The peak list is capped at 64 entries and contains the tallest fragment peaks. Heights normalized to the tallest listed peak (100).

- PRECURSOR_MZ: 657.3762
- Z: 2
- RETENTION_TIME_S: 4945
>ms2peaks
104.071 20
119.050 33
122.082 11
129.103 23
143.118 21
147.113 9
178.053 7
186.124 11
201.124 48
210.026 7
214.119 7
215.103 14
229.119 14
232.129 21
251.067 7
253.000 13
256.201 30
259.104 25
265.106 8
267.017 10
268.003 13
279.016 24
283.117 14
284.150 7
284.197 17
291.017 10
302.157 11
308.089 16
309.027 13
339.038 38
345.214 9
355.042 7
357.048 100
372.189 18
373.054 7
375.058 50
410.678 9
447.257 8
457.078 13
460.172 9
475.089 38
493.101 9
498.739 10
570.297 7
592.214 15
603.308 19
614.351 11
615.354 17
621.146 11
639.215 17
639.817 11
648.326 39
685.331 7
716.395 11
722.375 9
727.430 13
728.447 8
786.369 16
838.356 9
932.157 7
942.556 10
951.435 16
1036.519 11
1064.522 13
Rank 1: (cam)-SNILLLGPTGSGK
Probability: 35%
Also possible: nothing close
Measured neutral mass: 1312.738 Da
Annotated peaks: y1-H2O 129.103; y1 147.113; y2-H2O 186.124; b2 259.104; y7++ 302.157; b3 372.189; y7 603.308; y8 716.395; y10 942.556

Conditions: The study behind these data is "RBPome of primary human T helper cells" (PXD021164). The sample was prepared from Homo sapiens. Sample conditions: material: CD4+ T helper cells (TH0 culture); treatment: no UV crosslinking; extract: oligo-dT RNA interactome capture eluate, RNase treated. For digestion, trypsin was used. Tandem mass spectra were obtained on Q Exactive HF by means of HCD fragmentation.